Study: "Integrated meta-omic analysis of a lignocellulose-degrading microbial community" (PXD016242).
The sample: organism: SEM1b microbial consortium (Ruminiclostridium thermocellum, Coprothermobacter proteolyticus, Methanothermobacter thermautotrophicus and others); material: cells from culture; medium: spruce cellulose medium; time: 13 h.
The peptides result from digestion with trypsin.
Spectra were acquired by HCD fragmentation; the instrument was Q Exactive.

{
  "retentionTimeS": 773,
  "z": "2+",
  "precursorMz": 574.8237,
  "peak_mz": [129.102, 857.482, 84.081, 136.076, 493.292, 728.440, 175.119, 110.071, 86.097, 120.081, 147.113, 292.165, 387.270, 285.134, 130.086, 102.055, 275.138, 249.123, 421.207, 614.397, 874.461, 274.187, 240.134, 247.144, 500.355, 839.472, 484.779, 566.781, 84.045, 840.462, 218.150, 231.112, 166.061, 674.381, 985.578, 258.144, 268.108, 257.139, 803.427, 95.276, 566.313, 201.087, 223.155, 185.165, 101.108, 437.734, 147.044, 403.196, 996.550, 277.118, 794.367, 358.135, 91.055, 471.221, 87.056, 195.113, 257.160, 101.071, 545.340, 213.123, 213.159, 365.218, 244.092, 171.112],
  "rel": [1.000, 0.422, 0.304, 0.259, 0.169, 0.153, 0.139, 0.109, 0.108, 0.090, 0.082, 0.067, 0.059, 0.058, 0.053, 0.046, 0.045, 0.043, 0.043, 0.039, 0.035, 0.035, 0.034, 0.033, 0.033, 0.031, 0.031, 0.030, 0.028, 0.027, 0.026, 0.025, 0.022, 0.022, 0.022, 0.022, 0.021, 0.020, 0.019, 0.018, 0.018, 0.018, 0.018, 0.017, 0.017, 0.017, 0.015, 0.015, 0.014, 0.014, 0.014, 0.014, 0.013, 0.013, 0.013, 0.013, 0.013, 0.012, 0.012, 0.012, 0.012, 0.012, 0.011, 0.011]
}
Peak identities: 857.48 -> y7 | 84.08 -> immonium K-NH3 | 136.08 -> immonium Y | 493.29 -> y8 2+ | 728.44 -> y6 | 175.12 -> y1 | 86.10 -> immonium L/I | 292.17 -> b2 | 387.27 -> y3 | 102.06 -> immonium E | 275.14 -> b2-NH3 | 421.21 -> b3 | 614.40 -> y5 | 274.19 -> y2 | 240.13 -> int KE-H2O | 500.36 -> y4 | 839.47 -> y7-H2O | 484.78 -> y8-NH3 2+ | 84.05 -> immonium E-H2O | 840.46 -> y7-NH3 | 985.58 -> y8 | 258.14 -> int KE | 566.31 -> parent-NH3 2+ | 185.17 -> int LV-CO | 101.11 -> immonium K | 403.20 -> b3-H2O | 358.14 -> int ENN | 471.22 -> int ENNI | 87.06 -> immonium N | 257.16 -> y2-NH3 | 213.16 -> int LV | 244.09 -> int EN
Sequence: YKENNILVR
Conf.: 0.99
Theoretical neutral mass: 1147.6350 Da
Mass error: -1.8 ppm
Intensity explained: 54%
Bond coverage: 8 of 8
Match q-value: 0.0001
Species: Acetivibrio thermocellus
Probably co-isolated: EFAEELREK, charge 2, m/z 575.79; its peaks: 147.11 -> y1 | 277.12 -> b2 | 545.34 -> y4 | 674.38 -> y5 | 803.43 -> y6 | 874.46 -> y7